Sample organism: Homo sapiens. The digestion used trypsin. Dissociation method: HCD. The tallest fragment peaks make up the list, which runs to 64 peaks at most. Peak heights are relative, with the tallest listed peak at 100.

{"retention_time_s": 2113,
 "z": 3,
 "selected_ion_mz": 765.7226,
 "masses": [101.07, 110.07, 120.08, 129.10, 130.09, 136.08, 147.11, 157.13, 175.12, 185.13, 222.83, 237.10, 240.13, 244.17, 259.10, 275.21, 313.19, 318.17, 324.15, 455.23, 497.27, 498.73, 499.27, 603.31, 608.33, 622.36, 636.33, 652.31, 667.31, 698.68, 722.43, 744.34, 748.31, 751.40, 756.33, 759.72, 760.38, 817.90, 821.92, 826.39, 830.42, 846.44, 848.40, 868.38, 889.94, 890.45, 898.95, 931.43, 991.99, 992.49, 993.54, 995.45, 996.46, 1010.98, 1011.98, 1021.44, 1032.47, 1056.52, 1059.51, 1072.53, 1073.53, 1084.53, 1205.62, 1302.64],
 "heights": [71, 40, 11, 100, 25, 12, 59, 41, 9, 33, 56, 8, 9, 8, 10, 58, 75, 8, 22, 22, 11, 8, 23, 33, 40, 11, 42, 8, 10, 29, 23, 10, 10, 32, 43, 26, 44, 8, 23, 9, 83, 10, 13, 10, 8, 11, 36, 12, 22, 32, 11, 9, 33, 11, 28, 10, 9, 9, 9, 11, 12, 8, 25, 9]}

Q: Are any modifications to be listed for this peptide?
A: None to report.

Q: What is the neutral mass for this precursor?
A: (m/z − 1.00728) × 3 = 2294.146 Da.

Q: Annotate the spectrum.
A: y1 at 147.11; y2 at 275.21; y5 at 622.36; y6 at 751.40; y8 at 993.54; y8 2+ at 497.27; y10 at 1205.62; y10 2+ at 603.31; y14 2+ at 830.42; y15 2+ at 898.95; y16 2+ at 991.99; b2 at 185.13; b3 at 313.19; b4 at 499.27; b5 at 636.33; b17 2+ at 1010.98; y1-H2O at 129.10; y1-NH3 at 130.09; y14-NH3 2+ at 821.92; y15-H2O 2+ at 889.94; y15-NH3 2+ at 890.45; b9-H2O at 1072.53; a2 at 157.13; a5 at 608.33; parent-H2O 3+ at 759.72; internal WH at 324.15; internal PDKN at 455.23; internal PDKNPD at 667.31; imm(Q) at 101.07; imm(H) at 110.07; imm(F) at 120.08; y16 2+ M+1 at 992.49; b9-H2O M+1 at 1073.53

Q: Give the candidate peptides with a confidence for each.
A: ALQWHPDKNPDNKEFAEKK
Probability: 0.99

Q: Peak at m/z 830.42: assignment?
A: Ion: y14 2+. m/z: 830.42. Corresponds to the last 14 residues (PDKNPDNKEFAEKK), charge 2+.

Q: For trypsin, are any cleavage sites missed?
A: 3 left uncut: after K8, K13 and K18.

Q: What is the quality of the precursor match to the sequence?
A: Compared with the calculated m/z (765.7221), the error amounts to +0.7 ppm.